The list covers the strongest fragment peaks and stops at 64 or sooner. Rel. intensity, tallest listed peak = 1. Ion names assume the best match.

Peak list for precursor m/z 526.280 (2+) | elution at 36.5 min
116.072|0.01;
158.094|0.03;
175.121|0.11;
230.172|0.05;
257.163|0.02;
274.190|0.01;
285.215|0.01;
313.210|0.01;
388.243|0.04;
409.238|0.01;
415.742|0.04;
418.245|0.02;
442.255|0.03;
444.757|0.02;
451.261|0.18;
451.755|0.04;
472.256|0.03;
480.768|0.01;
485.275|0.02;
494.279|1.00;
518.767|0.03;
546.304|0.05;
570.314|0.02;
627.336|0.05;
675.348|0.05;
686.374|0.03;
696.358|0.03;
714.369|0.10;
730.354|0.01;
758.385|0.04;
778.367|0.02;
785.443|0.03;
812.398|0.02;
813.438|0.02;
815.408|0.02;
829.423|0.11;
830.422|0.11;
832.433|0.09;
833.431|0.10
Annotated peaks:
  175.121 y1
  274.190 y2
  418.245 y4
  546.304 y5
  675.348 y6
  778.367 b5
  158.094 y1-17
  257.163 y2-17
  442.255 b2-64
  570.314 b3-64
  627.336 b4-64
  714.369 b5-64
  813.438 b6-64
  494.279 precursor-64^2+
  230.172 whole tag
Candidate: [+229.1629]-M[+15.9949]EQGSVR
Match confidence: fairly confident, 90%
Close rivals: none
Mods: a TMT 6/10/11-plex tag on the N-terminus and oxidation on M1
Chemical formula: C39[13C]4H75N12[15N]O15S
Share of listed intensity explained: 60%
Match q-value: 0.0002
Protein: Aspartyl/glutamyl-tRNA(Asn/Gln) amidotransferase subunit B (gatB, B8FP47)
Species: Desulfitobacterium hafniense
Precursor neutral mass: 1050.545 Da

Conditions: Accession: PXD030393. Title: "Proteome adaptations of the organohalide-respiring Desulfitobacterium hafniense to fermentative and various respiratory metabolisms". The sample was taken from Desulfitobacterium hafniense DCB-2. Experimental condition: strain: DCB-2; material: cells; extract: OFF-Gel peptide fraction; fraction: 07. Protease for the digest: trypsin. Acquisition details: instrument Orbitrap Fusion Lumos, fragmentation HCD.